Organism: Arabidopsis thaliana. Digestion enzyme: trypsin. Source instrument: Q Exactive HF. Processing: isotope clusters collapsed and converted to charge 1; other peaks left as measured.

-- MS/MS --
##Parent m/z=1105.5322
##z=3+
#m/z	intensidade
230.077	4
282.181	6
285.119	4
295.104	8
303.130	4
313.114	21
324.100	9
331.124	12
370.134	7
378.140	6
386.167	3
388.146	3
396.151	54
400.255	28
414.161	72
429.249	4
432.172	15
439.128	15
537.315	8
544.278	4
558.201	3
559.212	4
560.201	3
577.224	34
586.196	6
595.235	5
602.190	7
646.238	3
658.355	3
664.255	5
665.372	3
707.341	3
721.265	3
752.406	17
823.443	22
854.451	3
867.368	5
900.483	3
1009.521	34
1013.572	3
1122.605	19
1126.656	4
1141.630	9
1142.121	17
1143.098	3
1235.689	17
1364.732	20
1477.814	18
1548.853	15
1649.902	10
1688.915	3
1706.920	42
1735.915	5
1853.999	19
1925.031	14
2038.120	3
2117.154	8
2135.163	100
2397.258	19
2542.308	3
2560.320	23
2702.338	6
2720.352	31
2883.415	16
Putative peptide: [Formyl]-SNTTYC[Carbamidomethyl]YDFPLAFGTALELLWASQHPGVK
Confidence: 80%
Other possibilities: S[Formyl]NTTYC[Carbamidomethyl]YDFPLAFGTALELLWASQHPGVK 5%
Labelled peaks for the first candidate:
  230.077 b2
  282.181 int. PLA
  303.130 a3
  313.114 b3-H2O
  324.100 int. YC[Carbamidomethyl]
  331.124 b3
  400.255 y4
  414.161 b4-H2O
  429.249 int. FPLA
  432.172 b4
  439.128 int. C[Carbamidomethyl]YD
  537.315 y5
  577.224 b5-H2O
  586.196 int. C[Carbamidomethyl]YDF
  595.235 b5
  602.190 int. YC[Carbamidomethyl]YD
  665.372 y6
  752.406 y7
  823.443 y8
  1009.521 y9
  1122.605 y10
  1235.689 y11
  1364.732 y12
  1477.814 y13
  1548.853 y14
  1649.902 y15
  1688.915 y16-H2O
  1706.920 y16
  1853.999 y17
  1925.031 y18
  2038.120 y19
  2117.154 y20-H2O
  2135.163 y20
  2397.258 y22
  2542.308 y23-H2O
  2560.320 y23
  2702.338 y24-H2O
  2720.352 y24
  2883.415 y25